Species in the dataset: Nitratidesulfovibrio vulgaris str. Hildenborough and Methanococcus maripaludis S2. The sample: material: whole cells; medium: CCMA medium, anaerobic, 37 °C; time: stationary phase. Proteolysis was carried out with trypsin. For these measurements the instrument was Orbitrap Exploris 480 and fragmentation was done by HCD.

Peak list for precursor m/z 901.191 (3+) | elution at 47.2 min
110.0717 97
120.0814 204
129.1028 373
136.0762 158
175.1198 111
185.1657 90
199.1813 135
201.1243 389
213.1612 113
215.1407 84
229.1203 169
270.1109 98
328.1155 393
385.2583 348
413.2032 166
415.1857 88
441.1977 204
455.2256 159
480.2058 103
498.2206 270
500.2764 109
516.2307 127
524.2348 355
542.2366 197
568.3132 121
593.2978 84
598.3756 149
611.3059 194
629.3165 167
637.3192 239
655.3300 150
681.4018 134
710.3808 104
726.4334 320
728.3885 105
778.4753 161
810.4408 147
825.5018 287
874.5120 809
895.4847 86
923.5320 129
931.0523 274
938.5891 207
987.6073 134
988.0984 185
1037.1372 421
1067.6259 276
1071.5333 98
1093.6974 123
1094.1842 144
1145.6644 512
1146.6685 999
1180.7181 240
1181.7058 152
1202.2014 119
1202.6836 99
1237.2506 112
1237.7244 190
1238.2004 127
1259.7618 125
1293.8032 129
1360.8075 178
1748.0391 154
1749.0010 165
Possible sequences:
#1 EVADTIVIIPNDKLLEIVQNVPLR, 99%
Modifications: none
Theoretical neutral mass: 2700.5426 Da
Intensity explained: 48%
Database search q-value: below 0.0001
Protein match: Cell division protein FtsZ (ftsZ, Q6LXB6)
Protein positions: 180-203
Species: Methanococcus maripaludis
Neutral mass: 2700.551 Da
Order not fixed by the main ion series: E1-V2, A3-D4, P10-K13, N20-V21, P22-L23
Fragment ions: 175.1198 is y1, 185.1657 is internal-IV-CO, 201.1243 is a2, 213.1612 is internal-IV, 215.1407 is internal-TI, 229.1203 is b2, 385.2583 is y3, 415.1857 is b4, 455.2256 is internal-PNDK, 498.2206 is b5-H2O, 516.2307 is b5, 568.3132 is internal-PNDKL, 598.3756 is y5, 611.3059 is b6-H2O, 629.3165 is b6, 681.4018 is internal-PNDKLL, 710.3808 is b7-H2O, 726.4334 is y6, 728.3885 is b7, 825.5018 is y7, 874.5120 is y15++, 931.0523 is y16++, 938.5891 is y8, 987.6073 is y17++, 1037.1372 is y18++, 1067.6259 is y9, 1180.7181 is y10, 1237.2506 is y22++, 1293.8032 is y11, 1748.0391 is y15